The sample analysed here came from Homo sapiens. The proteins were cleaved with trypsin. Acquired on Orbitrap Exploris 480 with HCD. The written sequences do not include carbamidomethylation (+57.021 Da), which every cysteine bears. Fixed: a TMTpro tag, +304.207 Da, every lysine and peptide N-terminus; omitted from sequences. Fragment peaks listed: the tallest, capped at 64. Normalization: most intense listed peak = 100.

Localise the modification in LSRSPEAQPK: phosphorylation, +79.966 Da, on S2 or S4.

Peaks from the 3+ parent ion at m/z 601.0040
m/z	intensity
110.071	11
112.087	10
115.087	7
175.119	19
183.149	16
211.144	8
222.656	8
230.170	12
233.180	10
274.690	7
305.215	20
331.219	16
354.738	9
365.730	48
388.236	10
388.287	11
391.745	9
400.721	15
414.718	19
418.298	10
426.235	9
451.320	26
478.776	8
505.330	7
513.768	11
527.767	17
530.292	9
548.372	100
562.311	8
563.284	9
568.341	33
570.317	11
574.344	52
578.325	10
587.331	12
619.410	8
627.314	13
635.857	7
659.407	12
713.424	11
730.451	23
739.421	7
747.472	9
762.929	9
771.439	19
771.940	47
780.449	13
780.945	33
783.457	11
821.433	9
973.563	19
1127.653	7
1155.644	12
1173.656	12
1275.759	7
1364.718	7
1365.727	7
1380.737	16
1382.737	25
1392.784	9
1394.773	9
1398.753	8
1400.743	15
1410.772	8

S4 fits b_3++ at 331.219 and b_2+ at 505.330; the alternative, S2, fails to. Answer: S4 (LSRS[+79.9663]PEAQPK).

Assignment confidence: 99%
Labelled peaks:
- y_1+, 451.320
- y_2+, 548.372
- y_2++, 274.690
- y_4+, 747.472
- y_6+, 973.563
- b_1+, 418.298
- b_2+, 505.330
- b_3++, 331.219
- b_4++, 414.718
- b_6++, 527.767
- b_7++, 563.284
- b_8++, 627.314
- y_3-NH3+, 659.407
- b_4-H3PO4+, 730.451
- b_4-H3PO4++, 365.730
- b_6-H3PO4++, 478.776
- b_8-H3PO4+, 1155.644
- b_8-H3PO4++, 578.325
- precursor-H3PO4+++, 568.341
- immonium R-NH3, 112.087
- tag ion, 305.215